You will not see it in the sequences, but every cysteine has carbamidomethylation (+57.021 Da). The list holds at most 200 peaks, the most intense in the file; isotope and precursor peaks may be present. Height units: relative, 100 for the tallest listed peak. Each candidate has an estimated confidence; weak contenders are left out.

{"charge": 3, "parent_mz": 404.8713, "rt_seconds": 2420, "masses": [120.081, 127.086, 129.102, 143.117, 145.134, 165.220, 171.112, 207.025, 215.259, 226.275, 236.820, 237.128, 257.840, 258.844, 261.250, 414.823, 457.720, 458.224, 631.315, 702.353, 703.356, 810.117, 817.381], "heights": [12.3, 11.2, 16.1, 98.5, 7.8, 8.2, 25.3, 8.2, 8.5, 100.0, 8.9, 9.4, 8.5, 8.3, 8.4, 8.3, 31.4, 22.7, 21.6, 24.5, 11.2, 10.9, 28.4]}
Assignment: GLAGPDAEAHFK
Confidence: probable, 90%
Not ruled out: none
Elemental formula: C54H81N15O17 | Intensity explained: 59% | From protein: Signal recognition particle subunit SRP68 (CHLRE_06g267100v5, A0A2K3DN40) | Residues: 360-371 | Precursor neutral mass: 1211.592 Da | Order not shown by the fragments: G1-L2, A3-G4, E8-K12
Labelled peaks: 631.315 [y5] | 702.353 [y6] | 817.381 [y7] | 457.720 [y8^2+] | 171.112 [b2] | 129.102 [y1-H2O] | 143.117 [a2] | 120.081 [Imm-F] | 458.224 [y8^2+ 13C] | 703.356 [y6 13C]

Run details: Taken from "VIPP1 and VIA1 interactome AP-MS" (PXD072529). The study's record names Synechocystis sp. PCC 6803 and Chlamydomonas reinhardtii. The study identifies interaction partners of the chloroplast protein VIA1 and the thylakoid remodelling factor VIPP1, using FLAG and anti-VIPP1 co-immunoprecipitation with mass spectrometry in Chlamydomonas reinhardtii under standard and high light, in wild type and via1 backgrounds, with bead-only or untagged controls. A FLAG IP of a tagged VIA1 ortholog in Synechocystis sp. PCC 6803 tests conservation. Cleaved with trypsin. Fragmented by HCD.